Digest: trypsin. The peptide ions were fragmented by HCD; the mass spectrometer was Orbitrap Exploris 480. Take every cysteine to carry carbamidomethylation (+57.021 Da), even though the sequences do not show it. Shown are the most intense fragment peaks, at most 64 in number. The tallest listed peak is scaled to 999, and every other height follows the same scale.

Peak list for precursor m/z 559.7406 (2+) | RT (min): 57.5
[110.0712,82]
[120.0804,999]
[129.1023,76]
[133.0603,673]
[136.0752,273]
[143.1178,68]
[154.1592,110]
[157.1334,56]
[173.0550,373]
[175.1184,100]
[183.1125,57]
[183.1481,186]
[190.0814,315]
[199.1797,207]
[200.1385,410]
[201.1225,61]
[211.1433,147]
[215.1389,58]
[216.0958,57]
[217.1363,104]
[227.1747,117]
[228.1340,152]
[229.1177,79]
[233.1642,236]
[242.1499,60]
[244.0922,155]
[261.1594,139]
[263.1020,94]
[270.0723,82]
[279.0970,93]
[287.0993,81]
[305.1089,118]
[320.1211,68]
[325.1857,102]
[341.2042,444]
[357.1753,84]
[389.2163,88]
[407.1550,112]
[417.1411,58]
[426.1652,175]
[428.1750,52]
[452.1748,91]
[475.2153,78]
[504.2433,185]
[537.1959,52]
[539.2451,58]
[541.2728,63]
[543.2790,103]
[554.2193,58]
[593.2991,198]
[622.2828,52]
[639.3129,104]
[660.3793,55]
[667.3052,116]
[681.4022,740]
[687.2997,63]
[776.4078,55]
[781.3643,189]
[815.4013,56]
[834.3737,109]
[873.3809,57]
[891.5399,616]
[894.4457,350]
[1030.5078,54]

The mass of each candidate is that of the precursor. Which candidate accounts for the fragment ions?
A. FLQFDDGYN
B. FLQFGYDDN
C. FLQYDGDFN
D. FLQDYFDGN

It is D, FLQDYFDGN. Matches (b and y ions) = 3 for A, 4 for B, 5 for C and 8 for D.

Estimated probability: 0.99
Fragment annotation:
- 120.0804: F immonium
- 133.0603: y1
- 173.0550: y2-NH3
- 190.0814: y2
- 136.0752: Y immonium
- 233.1642: a2
- 504.2433: b4
- 426.1652: int DYF
- 261.1594: b2
- 305.1089: y3
- 667.3052: b5
- 407.1550: int QDY
- 639.3129: a5
- 452.1748: y4
- 389.2163: b3
- 357.1753: int LQD
- 287.0993: y3-H2O
- 320.1211: int FDG
- 554.2193: int QDYF